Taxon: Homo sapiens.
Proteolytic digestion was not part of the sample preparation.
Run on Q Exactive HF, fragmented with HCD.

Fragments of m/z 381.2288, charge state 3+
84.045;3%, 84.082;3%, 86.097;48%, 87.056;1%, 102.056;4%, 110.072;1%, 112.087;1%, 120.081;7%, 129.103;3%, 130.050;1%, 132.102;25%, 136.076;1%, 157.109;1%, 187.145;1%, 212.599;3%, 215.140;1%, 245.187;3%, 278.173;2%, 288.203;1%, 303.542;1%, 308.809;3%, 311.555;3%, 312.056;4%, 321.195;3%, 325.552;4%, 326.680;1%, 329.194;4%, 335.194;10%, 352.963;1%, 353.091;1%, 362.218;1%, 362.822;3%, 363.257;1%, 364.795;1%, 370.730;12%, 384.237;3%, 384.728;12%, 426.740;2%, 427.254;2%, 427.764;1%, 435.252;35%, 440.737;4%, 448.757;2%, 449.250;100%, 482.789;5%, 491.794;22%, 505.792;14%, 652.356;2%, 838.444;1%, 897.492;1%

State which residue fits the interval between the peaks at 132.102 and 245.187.
The gap comes to 113.085. The residue that fits is leucine or isoleucine (L/I), residue mass 113.084.

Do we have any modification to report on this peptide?
None to report.

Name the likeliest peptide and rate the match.
1. REIRNVELL: confident

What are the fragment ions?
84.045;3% [imm(E-18)], 84.082;3% [unknown], 86.097;48% [imm(L/I)], 87.056;1% [imm(N)], 102.056;4% [imm(E)], 110.072;1% [unknown], 112.087;1% [imm(R-17)], 120.081;7% [unknown], 129.103;3% [unknown], 130.050;1% [unknown], 132.102;25% [y1], 136.076;1% [unknown], 157.109;1% [unknown], 187.145;1% [unknown], 212.599;3% [unknown], 215.140;1% [unknown], 245.187;3% [y2], 278.173;2% [b4(2+)], 288.203;1% [unknown], 303.542;1% [unknown], 308.809;3% [unknown], 311.555;3% [unknown], 312.056;4% [unknown], 321.195;3% [unknown], 325.552;4% [unknown], 326.680;1% [b5-17(2+)], 329.194;4% [y8(3+)], 335.194;10% [b5(2+)], 352.963;1% [unknown], 353.091;1% [unknown], 362.218;1% [unknown], 362.822;3% [unknown], 363.257;1% [unknown], 364.795;1% [unknown], 370.730;12% [unknown], 384.237;3% [int(IRN)], 384.728;12% [b6(2+)], 426.740;2% [unknown], 427.254;2% [unknown], 427.764;1% [unknown], 435.252;35% [unknown], 440.737;4% [b7-17(2+)], 448.757;2% [unknown], 449.250;100% [b7(2+)], 482.789;5% [unknown], 491.794;22% [unknown], 505.792;14% [b8(2+)], 652.356;2% [b5-17], 838.444;1% [unknown], 897.492;1% [b7]